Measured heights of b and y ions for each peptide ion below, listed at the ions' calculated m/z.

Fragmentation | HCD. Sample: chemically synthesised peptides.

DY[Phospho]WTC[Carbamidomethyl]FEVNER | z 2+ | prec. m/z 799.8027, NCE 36
175.119/330 (y1)
304.162/90 (y2)
359.064/1000 (b2)
418.204/290 (y3)
517.273/370 (y4)
545.143/260 (b3)
646.191/50 (b4)
646.315/360 (y5)
793.384/530 (y6)
953.415/790 (y7)
1054.462/870 (y8)
1240.542/270 (y9)

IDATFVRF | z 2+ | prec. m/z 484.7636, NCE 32
229.118/760 (b2)
284.666/10 (y4 2+)
300.155/110 (b3)
322.187/90 (y2)
335.190/10 (y5 2+)
401.203/20 (b4)
421.256/200 (y3)
568.324/420 (y4)
669.372/410 (y5)
740.409/1000 (y6)
855.436/960 (y7)

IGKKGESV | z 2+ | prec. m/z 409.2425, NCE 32
118.086/130 (y1)
171.113/60 (b2)
205.118/150 (y2)
299.208/20 (b3)
324.190/20 (y6 2+)
350.703/30 (b7 2+)
352.701/180 (y7 2+)
427.303/20 (b4)
519.277/250 (y5)
613.367/70 (b6)
647.372/130 (y6)
700.399/70 (b7)
704.394/1000 (y7)

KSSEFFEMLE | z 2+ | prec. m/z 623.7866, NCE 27
148.060/780 (y1)
261.145/650 (y2)
303.166/10 (b3)
363.676/10 (b6 2+)
392.185/70 (y3)
428.198/90 (b7 2+)
432.209/50 (b4)
493.718/50 (b8 2+)
521.228/50 (y4)
550.260/20 (b9 2+)
579.277/80 (b5)
668.296/20 (y5)
726.346/120 (b6)
855.388/580 (b7)
986.429/1000 (b8)
1099.513/330 (b9)

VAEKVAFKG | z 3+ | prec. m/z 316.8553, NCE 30
171.113/220 (b2)
204.134/1000 (y2)
325.205/250 (y6 2+)
351.203/480 (y3)
389.727/40 (y7 2+)
422.240/650 (y4)
425.245/190 (y8 2+)
428.250/280 (b4)
521.308/530 (y5)
649.403/400 (y6)
778.446/60 (y7)

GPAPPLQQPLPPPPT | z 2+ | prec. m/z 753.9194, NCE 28
120.066/20 (y1)
155.081/10 (b2)
217.118/110 (y2)
226.119/50 (b3)
314.171/460 (y3)
323.171/20 (b4)
411.224/380 (y4)
508.277/1000 (y5)
533.308/50 (b6)
661.367/110 (b7)
718.413/40 (y7)
789.425/170 (b8)
846.472/50 (y8)
886.478/30 (b9)
999.562/630 (b10)
1096.615/120 (b11)
1193.668/70 (b12)
1281.720/30 (y12)

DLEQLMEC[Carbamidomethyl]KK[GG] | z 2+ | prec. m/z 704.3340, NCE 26
229.118/280 (b2)
261.156/190 (y1)
358.161/230 (b3)
389.251/90 (y2)
486.219/300 (b4)
525.757/120 (y7 2+)
549.281/290 (y3)
590.278/280 (y8 2+)
599.304/360 (b5)
646.820/50 (y9 2+)
678.324/530 (y4)
730.344/130 (b6)
809.364/1000 (y5)
859.387/80 (b7)
922.448/640 (y6)
1019.417/50 (b8)
1050.507/320 (y7)
1179.550/160 (y8)

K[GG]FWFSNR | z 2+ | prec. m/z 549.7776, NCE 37
175.119/190 (y1)
289.162/20 (y2)
355.174/30 (y5 2+)
376.194/220 (y3)
390.214/60 (b2)
523.262/430 (y4)
576.293/70 (b3)
709.342/1000 (y5)
856.410/570 (y6)

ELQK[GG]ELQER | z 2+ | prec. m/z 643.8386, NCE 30
175.119/230 (y1)
243.134/80 (b2)
304.162/280 (y2)
371.193/90 (b3)
432.220/480 (y3)
458.746/160 (y6 2+)
522.775/260 (y7 2+)
545.304/590 (y4)
579.317/120 (y8 2+)
613.330/70 (b4)
674.347/1000 (y5)
742.373/30 (b5)
855.457/30 (b6)
916.485/830 (y6)
983.516/10 (b7)
1044.543/350 (y7)
1112.558/10 (b8)

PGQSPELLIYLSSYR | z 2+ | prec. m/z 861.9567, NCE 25
175.119/36 (y1)
283.140/322 (b3)
370.172/536 (b4)
425.214/71 (y3)
512.246/179 (y4)
596.267/71 (b6)
625.330/107 (y5)
677.374/107 (y11 2+)
709.352/107 (b7)
720.890/36 (y12 2+)
784.920/36 (y13 2+)
788.394/428 (y6)
822.436/179 (b8)
901.478/322 (y7)
935.520/179 (b9)
1014.562/286 (y8)
1098.583/71 (b10)
1127.646/107 (y9)
1211.667/71 (b11)
1256.688/71 (y10)
1353.741/1000 (y11)
1440.773/357 (y12)
1625.853/71 (y14)

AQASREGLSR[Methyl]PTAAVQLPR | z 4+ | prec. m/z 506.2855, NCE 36
175.119/30 (y1)
200.103/110 (b2)
272.172/50 (y2)
385.256/30 (y3)
513.314/80 (y4)
555.657/20 (y15 3+)
584.667/140 (y16 3+)
605.357/40 (y11 2+)
608.346/1000 (y17 3+)
651.033/250 (y18 3+)
670.357/30 (b13 2+)
683.420/20 (y6)
690.410/90 (y13 2+)
705.876/70 (b14 2+)
754.931/120 (y14 2+)
952.557/40 (y9)

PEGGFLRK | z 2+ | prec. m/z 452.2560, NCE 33
147.113/50 (y1)
227.103/220 (b2)
284.124/30 (b3)
303.214/30 (y2)
310.698/10 (y5 2+)
339.208/30 (y6 2+)
379.203/30 (b7 2+)
403.730/20 (y7 2+)
416.298/40 (y3)
563.366/30 (y4)
620.388/90 (y5)
677.409/1000 (y6)
806.452/840 (y7)

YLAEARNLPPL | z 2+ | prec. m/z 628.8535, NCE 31
229.155/450 (y2)
277.155/220 (b2)
326.207/1000 (y3)
409.711/60 (b7 2+)
466.253/60 (b8 2+)
514.780/60 (b9 2+)
704.373/60 (b6)
780.473/180 (y7)
818.416/290 (b7)
909.515/170 (y8)
931.500/880 (b8)
980.552/690 (y9)
1093.636/60 (y10)

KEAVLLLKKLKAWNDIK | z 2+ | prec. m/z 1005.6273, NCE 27
260.197/150 (y2)
489.267/160 (y4)
541.334/180 (b5)
654.419/260 (b6)
675.346/170 (y5)
746.383/340 (y6)
767.503/270 (b7)
874.478/120 (y7)
876.033/780 (b15 2+)
877.059/150 (y15 2+)
895.598/250 (b8)
932.575/1000 (b16 2+)
941.580/250 (y16 2+)
987.562/250 (y8)
1023.693/170 (b9)
1115.657/300 (y9)
1136.776/220 (b10)
1243.752/240 (y10)
1264.871/110 (b11)
1356.836/170 (y11)
1469.920/80 (y12)